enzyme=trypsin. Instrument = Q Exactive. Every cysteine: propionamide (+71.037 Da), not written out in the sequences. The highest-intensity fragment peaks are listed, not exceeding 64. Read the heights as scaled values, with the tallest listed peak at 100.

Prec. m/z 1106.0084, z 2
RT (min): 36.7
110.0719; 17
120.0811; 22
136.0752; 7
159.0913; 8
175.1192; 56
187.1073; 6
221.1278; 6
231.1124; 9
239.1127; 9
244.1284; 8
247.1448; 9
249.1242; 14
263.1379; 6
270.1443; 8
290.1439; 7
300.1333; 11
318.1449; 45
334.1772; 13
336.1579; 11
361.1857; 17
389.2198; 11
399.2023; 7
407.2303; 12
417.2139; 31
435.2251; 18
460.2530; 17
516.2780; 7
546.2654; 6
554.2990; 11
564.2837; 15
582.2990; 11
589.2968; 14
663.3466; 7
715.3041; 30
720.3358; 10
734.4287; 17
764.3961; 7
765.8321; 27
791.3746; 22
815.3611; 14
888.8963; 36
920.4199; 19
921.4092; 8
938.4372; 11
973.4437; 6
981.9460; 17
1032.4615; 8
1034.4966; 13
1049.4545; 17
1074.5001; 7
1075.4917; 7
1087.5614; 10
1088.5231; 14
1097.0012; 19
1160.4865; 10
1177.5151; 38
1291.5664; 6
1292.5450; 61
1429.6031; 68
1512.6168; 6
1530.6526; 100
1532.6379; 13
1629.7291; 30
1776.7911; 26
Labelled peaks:
m/z 175.1192: y(1)+
m/z 290.1439: y(2)+
m/z 361.1857: y(3)+
m/z 460.2530: y(4)+
m/z 589.2968: y(5)+
m/z 720.3358: y(6)+
m/z 791.3746: y(7)+
m/z 920.4199: y(8)+
m/z 1049.4545: y(9)+
m/z 1177.5151: y(10)+
m/z 1292.5450: y(11)+
m/z 1429.6031: y(12)+
m/z 715.3041: y(12)++
m/z 1530.6526: y(13)+
m/z 765.8321: y(13)++
m/z 1629.7291: y(14)+
m/z 815.3611: y(14)++
m/z 1776.7911: y(15)+
m/z 888.8963: y(15)++
m/z 938.4372: y(16)++
m/z 981.9460: y(17)++
m/z 1032.4615: y(18)++
m/z 249.1242: b(2)+
m/z 336.1579: b(3)+
m/z 435.2251: b(4)+
m/z 582.2990: b(5)+
m/z 1034.4966: b(9)+
m/z 1160.4865: y(10)-NH3+
m/z 1512.6168: y(13)-H2O+
m/z 973.4437: y(17)-NH3++
m/z 231.1124: b(2)-H2O+
m/z 318.1449: b(3)-H2O+
m/z 417.2139: b(4)-H2O+
m/z 564.2837: b(5)-H2O+
m/z 663.3466: b(6)-H2O+
m/z 764.3961: b(7)-H2O+
m/z 221.1278: a(2)+
m/z 407.2303: a(4)+
m/z 554.2990: a(5)+
m/z 1097.0012: parent-H2O++
m/z 187.1073: internal SV
m/z 239.1127: internal TH
m/z 247.1448: internal VF
m/z 334.1772: internal SVF
m/z 110.0719: imm(H)
m/z 120.0811: imm(F)
Possible peptides:
1. FTSVFVTHDQEEAMEVADR (confident, 99%)
PTMs: none
Chemical formula: C95H143N25O34S
Precursor mass error: +3.3 ppm
Share of listed intensity explained: 86%